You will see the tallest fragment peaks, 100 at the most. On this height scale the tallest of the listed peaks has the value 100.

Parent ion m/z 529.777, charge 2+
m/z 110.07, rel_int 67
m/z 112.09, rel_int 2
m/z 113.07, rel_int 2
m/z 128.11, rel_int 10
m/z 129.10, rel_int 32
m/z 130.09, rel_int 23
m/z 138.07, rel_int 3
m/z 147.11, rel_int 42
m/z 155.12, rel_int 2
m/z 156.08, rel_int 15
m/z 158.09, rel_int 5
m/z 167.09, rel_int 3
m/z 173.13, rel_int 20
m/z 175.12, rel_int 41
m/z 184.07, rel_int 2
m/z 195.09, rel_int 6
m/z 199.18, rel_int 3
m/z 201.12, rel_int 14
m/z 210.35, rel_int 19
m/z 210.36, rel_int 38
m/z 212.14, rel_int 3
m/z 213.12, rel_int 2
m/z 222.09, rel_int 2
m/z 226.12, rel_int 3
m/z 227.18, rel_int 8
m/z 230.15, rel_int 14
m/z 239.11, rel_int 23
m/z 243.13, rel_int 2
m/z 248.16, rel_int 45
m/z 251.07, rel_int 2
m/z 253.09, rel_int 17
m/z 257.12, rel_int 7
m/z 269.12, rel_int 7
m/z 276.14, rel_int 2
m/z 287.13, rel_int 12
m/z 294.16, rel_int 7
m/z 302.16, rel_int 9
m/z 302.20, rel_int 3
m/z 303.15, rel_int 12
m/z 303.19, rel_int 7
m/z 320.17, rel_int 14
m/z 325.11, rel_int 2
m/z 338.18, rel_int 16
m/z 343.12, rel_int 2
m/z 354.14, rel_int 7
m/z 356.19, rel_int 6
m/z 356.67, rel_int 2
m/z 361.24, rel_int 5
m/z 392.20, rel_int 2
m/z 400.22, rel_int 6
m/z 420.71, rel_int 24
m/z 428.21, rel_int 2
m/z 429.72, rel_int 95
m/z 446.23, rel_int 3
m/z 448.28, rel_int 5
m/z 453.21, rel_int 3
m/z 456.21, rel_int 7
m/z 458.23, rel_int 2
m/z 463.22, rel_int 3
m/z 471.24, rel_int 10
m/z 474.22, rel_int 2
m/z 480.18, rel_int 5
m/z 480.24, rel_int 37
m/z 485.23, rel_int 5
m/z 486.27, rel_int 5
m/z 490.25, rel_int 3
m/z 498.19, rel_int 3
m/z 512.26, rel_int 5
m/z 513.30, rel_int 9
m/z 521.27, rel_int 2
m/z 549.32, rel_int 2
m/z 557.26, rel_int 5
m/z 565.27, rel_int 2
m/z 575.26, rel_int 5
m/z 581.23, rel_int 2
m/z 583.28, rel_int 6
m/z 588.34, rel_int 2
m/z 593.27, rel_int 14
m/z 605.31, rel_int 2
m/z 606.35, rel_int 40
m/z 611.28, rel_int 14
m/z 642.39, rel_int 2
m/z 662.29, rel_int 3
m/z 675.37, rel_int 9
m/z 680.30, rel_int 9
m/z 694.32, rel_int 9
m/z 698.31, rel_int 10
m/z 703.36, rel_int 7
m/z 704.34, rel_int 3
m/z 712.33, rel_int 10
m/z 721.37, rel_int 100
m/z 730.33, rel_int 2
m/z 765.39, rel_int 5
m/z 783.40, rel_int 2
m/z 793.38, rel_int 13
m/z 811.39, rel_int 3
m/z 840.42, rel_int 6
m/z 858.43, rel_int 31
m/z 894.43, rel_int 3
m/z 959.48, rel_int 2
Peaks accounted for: 147.11: y1, 248.16: y2, 361.24: y3, 448.28: y4, 549.32: y5, 606.35: y6, 721.37: y7, 858.43: y8, 429.72: y8^2, 959.48: y9, 480.24: y9^2, 201.12: b2, 338.18: b3, 453.21: b4, 611.28: b6, 698.31: b7, 811.39: b8, 129.10: y1-H2O, 130.09: y1-NH3, 230.15: y2-H2O, 588.34: y6-H2O, 703.36: y7-H2O, 704.34: y7-NH3, 840.42: y8-H2O, 420.71: y8-H2O^2, 471.24: y9-H2O^2, 320.17: b3-H2O, 593.27: b6-H2O, 680.30: b7-H2O, 793.38: b8-H2O, 894.43: b9-H2O, 173.13: a2, 583.28: a6, 783.40: a8, 239.11: int. TH, 253.09: int. HN[Deamidated], 354.14: int. THN[Deamidated], 110.07: immonium H
Candidate: VTHN[Deamidated]GTSITK
Confidence in the match: 99%
PTMs: deamidation on N4; Molecular formula: C44H75N13O17; Cleavages seen: 9 of 9; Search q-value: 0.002; Order not shown by the fragments: none

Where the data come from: Sample details: material: paint reconstruction (mock-up). The sample was digested using trypsin. Tandem mass spectra were obtained by HCD.